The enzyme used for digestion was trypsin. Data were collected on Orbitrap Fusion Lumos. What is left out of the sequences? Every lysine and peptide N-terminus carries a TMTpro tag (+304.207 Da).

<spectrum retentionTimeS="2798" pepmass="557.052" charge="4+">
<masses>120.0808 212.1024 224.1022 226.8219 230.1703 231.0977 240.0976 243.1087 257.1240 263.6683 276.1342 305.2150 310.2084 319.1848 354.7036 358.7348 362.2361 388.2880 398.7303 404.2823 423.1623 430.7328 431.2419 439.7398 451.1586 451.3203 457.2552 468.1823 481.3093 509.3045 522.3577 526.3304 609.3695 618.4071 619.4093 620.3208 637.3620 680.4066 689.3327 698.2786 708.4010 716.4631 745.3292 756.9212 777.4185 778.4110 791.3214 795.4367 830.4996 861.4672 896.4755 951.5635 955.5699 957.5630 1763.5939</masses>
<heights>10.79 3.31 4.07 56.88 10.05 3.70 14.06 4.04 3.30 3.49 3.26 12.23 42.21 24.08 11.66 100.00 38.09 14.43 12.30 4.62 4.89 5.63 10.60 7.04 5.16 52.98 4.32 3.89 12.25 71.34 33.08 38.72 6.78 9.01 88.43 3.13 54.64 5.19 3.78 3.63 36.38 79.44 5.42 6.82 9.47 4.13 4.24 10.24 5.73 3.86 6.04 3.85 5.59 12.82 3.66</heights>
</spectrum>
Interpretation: GFQASTEQQNNPPAK
Reliability: 99%
Formula: C84[13C]14H155N23[15N]4O31
Bond coverage: 11 of 14
Order not fixed by the main ion series: E7-N10
Interpreted peaks: 451.3203: y1; 522.3577: y2; 619.4093: y3; 310.2084: y3(2+); 716.4631: y4; 358.7348: y4(2+); 830.4996: y5; 362.2361: b1; 509.3045: b2; 637.3620: b3; 708.4010: b4; 795.4367: b5; 896.4755: b6; 777.4185: b5-18; 778.4110: b5-17; 481.3093: a2; 609.3695: a3; 680.4066: a4; 212.1024: int(NP); 231.0977: int(TE); 243.1087: int(QN); 257.1240: int(QQ); 276.1342: int(FQ); 120.0808: imm. F; 305.2150: cleaved tag